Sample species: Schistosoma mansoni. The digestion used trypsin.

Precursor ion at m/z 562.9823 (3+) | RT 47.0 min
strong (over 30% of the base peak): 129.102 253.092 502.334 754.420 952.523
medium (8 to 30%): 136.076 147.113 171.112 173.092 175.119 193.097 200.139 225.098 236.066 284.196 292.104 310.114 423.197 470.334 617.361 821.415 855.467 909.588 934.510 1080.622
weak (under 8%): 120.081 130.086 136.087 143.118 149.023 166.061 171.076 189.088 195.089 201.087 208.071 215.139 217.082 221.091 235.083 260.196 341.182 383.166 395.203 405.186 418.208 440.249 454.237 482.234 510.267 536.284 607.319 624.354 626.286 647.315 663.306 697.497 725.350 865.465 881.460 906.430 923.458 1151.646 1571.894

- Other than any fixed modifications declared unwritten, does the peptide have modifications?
  The answer is no.

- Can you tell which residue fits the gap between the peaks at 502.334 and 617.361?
  The spacing of 115.027 matches aspartate (D), whose residue mass is 115.027.

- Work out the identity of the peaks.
  175.119: y1 +R, 502.334: y4 +TII, 617.361: y5 +D, 754.420: y6 +H, 855.467: y7 +T, 952.523: y8 +P, 1080.622: y9 +K, 1151.646: y10 +A, 1571.894: y14, 253.092: b2 +DH, 310.114: b3 +G, 423.197: b4 +L, 536.284: b5 +L, 607.319: b6 +A, 934.510: y8-H2O, 624.354: y11-NH3^2, 235.083: b2-H2O, 292.104: b3-H2O, 405.186: b4-H2O, 225.098: a2, 395.203: a4, 143.118: internal GL-CO, 171.112: internal GL, 189.088: internal DT-CO, 195.089: internal HG, 200.139: internal AK, 215.139: internal TI, 217.082: internal DT, 284.196: internal GLL

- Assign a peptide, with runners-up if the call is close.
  {"DHGLLAKPTHDTIIR": "99%"}

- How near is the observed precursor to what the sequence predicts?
  m/z (calc) = 562.9810; error = +2.2 ppm.

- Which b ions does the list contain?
  b2, b3, b4, b5 and b6.

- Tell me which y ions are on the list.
  y1, y4, y5, y6, y7, y8, y9, y10 and y14.